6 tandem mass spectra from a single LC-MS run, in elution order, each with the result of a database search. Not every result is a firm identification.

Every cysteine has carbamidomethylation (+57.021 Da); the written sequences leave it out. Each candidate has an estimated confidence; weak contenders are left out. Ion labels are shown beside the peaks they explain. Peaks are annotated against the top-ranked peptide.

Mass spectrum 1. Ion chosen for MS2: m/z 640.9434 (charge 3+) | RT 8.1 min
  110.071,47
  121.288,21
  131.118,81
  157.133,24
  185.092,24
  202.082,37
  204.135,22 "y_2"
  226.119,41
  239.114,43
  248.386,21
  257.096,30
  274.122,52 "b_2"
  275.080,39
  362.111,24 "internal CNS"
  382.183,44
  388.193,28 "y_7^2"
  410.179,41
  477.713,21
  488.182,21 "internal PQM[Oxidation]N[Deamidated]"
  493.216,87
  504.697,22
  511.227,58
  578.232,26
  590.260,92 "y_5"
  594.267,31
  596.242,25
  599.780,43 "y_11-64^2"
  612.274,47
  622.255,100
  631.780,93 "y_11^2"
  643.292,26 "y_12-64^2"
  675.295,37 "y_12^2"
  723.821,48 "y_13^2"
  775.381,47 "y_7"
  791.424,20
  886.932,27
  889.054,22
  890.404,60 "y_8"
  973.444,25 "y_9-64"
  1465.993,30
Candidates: {"LCNSPSPQM[Oxidation]N[Deamidated]GKPCEGK": "90%", "LCNSPSP[Oxidation]QMN[Deamidated]GKPCEGK": "10%"}
The doubt is over which residue is modified.
Mass error: -4.8 ppm

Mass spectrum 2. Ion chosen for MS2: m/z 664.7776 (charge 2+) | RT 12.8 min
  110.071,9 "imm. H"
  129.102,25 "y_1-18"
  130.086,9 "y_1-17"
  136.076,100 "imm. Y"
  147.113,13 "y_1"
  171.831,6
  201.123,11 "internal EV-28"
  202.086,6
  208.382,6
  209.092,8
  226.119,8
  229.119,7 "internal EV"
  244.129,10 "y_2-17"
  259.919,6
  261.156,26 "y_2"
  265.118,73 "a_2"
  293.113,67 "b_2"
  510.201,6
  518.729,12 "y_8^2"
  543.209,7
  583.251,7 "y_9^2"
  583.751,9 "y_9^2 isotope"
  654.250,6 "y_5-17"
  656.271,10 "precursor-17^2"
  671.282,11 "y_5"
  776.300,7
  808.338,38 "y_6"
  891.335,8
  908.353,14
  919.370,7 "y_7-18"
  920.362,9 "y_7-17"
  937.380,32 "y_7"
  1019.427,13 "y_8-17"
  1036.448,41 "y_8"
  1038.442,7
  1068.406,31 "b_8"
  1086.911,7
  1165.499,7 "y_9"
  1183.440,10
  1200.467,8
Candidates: {"YEVEHCLDNK plus a sodium ion in place of a proton (+21.982 Da), site not determined": "90%"}

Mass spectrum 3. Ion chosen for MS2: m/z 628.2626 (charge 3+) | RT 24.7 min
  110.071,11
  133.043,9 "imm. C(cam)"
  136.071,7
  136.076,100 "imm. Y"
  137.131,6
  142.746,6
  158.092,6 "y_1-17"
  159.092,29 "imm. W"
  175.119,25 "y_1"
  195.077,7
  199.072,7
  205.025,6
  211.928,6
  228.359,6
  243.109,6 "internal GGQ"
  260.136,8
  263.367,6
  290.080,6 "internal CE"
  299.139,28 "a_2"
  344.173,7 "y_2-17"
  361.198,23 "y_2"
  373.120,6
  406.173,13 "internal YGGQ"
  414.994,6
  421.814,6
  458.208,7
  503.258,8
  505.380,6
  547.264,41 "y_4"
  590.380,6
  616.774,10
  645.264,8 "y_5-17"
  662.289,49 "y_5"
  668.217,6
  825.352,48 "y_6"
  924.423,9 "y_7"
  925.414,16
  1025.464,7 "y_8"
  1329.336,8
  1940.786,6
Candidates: {"YYGGQCETVYN[Deamidated]GEWR": "99%"}
Mass error: +1.7 ppm

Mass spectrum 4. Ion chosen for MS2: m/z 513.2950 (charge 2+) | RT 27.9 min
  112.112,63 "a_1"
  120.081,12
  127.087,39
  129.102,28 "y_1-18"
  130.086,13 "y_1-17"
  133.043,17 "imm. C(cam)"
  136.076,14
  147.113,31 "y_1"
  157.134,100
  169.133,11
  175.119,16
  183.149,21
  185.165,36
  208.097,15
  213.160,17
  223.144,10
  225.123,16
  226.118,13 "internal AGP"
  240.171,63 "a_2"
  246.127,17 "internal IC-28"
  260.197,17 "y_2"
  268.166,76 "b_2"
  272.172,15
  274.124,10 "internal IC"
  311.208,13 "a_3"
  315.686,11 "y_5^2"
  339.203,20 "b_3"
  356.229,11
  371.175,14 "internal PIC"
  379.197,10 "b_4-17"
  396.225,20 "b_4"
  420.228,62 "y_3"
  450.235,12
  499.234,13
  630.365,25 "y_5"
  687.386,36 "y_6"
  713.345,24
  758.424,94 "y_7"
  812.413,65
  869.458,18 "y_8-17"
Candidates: {"[Delta:H(2)C(2)]-IQAGPICIK": "90%"}
Mass error: +1.5 ppm

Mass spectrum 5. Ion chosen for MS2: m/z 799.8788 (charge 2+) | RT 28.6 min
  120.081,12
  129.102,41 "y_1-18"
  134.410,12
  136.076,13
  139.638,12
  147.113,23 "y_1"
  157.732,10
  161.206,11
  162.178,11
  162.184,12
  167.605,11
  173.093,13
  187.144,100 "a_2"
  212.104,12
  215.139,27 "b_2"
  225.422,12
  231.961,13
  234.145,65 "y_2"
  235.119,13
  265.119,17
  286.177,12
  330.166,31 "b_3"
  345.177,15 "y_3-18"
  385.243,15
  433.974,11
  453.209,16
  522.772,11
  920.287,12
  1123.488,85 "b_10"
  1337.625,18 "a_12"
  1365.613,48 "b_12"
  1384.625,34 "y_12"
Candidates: {"TLDANQEITDLESK plus a sodium ion in place of a proton (+21.982 Da), site not determined": "40%", "other": "60%"}

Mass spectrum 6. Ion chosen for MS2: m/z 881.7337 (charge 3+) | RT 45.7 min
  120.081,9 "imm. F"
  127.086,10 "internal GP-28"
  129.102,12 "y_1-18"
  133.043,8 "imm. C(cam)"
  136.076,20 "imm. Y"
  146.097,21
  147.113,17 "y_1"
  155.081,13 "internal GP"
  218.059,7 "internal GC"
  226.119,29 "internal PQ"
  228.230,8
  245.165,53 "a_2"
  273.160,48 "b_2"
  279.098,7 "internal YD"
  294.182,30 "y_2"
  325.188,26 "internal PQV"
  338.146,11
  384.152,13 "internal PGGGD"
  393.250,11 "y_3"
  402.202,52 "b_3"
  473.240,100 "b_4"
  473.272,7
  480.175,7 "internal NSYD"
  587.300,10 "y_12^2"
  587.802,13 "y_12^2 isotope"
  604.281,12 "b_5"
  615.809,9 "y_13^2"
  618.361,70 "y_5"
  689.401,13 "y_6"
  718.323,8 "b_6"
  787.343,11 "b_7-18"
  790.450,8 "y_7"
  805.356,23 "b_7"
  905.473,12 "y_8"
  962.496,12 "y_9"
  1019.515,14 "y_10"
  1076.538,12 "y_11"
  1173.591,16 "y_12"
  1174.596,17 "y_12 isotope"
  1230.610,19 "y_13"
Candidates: {"[Delta:H(2)C(2)]-VFEAMNSYDLGCGPGGGDTAPQVFK": "90%"}
Mass error: +0.4 ppm

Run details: The protease here was trypsin. Recorded on Q Exactive.